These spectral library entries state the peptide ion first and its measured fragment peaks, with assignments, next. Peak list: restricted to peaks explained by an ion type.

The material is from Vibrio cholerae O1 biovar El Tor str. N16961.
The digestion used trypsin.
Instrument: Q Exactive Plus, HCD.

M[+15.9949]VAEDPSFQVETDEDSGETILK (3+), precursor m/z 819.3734
101.071 175 Imm-Q
102.055 96 Imm-E
120.080 999 Imm-F
129.102 163 y1-H2O
130.086 86 y1-NH3
147.112 207 y1
183.112 73 b2-CH4SO
189.086 37 internal TD-CO
201.123 97 internal VE-CO
213.086 58 internal DP
217.081 95 internal TD
219.115 409 a2
229.117 139 internal VE
242.185 34 y2-H2O
245.076 87 internal ED
247.109 281 b2
260.195 216 y2
276.133 265 internal FQ
318.148 190 b3
373.279 117 y3
447.188 160 b4
460.218 159 internal PSFQ
474.326 211 y4
559.285 58 internal PSFQV
562.215 383 b5
603.367 33 y5
660.392 187 y6
728.288 403 b7-H2O
746.300 358 b7
747.420 303 y7
862.446 295 y8
875.355 64 b8-H2O
893.366 207 b8
957.424 67 b9-CH4SO
973.473 84 y9-H2O
991.489 257 y9
1021.424 373 b9
1106.516 298 y10
1120.483 89 b10
1189.547 57 y11-H2O
1207.561 499 y11
1249.529 58 b11
1318.601 185 y12-H2O
1319.588 91 y12-NH3
1336.609 335 y12
1417.658 66 y13-H2O
1435.679 160 y13
Posterior probability: 99%